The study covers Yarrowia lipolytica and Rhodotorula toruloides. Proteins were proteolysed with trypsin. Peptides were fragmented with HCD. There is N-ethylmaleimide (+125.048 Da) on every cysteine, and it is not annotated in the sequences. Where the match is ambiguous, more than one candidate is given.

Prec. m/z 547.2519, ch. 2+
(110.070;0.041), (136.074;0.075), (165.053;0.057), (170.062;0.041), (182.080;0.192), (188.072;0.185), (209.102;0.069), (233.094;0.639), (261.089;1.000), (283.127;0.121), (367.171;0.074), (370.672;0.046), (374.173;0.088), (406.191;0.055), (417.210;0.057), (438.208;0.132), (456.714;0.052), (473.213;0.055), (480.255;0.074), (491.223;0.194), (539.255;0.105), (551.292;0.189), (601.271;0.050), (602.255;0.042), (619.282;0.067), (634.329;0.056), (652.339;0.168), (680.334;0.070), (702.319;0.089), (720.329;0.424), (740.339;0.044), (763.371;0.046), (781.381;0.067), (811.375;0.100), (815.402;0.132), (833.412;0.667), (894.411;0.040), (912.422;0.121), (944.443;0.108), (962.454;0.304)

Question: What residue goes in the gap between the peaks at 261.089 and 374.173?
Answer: Peak-to-peak difference 113.084; matches leucine or isoleucine (L/I), residue mass 113.084.

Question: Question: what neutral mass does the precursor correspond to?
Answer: By the relation M = (m/z − 1.00728) × 2, M is 1092.489 Da.

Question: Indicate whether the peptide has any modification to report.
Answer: No, nothing to report.

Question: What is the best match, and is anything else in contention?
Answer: MEITQHATY (prob. 99%)

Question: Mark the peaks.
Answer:
* 110.070 = imm(H)
* 136.074 = imm(Y)
* 182.080 = y_1
* 209.102 = internal HA
* 233.094 = a_2
* 261.089 = b_2
* 283.127 = y_2
* 367.171 = internal TQH
* 370.672 = b_6²⁺
* 374.173 = b_3
* 406.191 = b_7²⁺
* 417.210 = y_7²⁺
* 438.208 = internal TQHA
* 456.714 = b_8²⁺
* 473.213 = y_4-H2O
* 480.255 = internal ITQH
* 491.223 = y_4
* 601.271 = y_5-H2O
* 602.255 = y_5-NH3
* 619.282 = y_5
* 702.319 = y_6-H2O
* 720.329 = y_6
* 740.339 = b_6
* 811.375 = b_7
* 815.402 = y_7-H2O
* 833.412 = y_7
* 894.411 = b_8-H2O
* 912.422 = b_8
* 944.443 = y_8-H2O
* 962.454 = y_8

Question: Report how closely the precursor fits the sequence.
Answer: The calculated m/z comes out at 547.2528, for an error of -1.6 ppm.